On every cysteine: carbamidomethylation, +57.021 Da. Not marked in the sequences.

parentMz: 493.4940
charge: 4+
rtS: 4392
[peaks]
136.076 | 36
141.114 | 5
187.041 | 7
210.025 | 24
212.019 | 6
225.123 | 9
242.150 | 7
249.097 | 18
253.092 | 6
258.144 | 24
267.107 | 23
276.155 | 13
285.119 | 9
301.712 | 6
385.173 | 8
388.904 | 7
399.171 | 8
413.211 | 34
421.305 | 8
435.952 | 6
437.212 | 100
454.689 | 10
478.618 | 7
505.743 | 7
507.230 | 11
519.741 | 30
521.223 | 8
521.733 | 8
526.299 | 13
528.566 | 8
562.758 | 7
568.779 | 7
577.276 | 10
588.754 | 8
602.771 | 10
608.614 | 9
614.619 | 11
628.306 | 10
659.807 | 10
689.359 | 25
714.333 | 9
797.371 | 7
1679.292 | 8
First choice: LQHDEMRQPFYIHEK, probable
Formula: C88H131N25O25S
Theoretical neutral mass: 1969.9469 Da
Share of listed intensity explained: 35%
Backbone bonds with an ion: 6 of 14
Precursor neutral mass: 1969.947 Da
Residues the ladder does not order: L1-Q2, H3-Q8, P9-F10, E14-K15
Fragment matches:
* 276.155 = y2
* 413.211 = y3
* 526.299 = y4
* 689.359 = y5
* 577.276 = y13^3
* 242.150 = b2
* 519.741 = b8^2
* 258.144 = y2-H2O
* 225.123 = b2-NH3
* 714.333 = b11-H2O^2
* 136.076 = immonium Y

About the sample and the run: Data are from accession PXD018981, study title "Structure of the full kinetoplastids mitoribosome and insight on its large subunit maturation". Organisms in this study: Leishmania tarentolae and Trypanosoma cruzi cruzi. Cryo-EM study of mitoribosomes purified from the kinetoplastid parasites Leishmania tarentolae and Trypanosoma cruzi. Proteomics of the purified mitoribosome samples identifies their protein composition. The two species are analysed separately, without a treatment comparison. Proteolysis: trypsin. These spectra were measured on Q Exactive.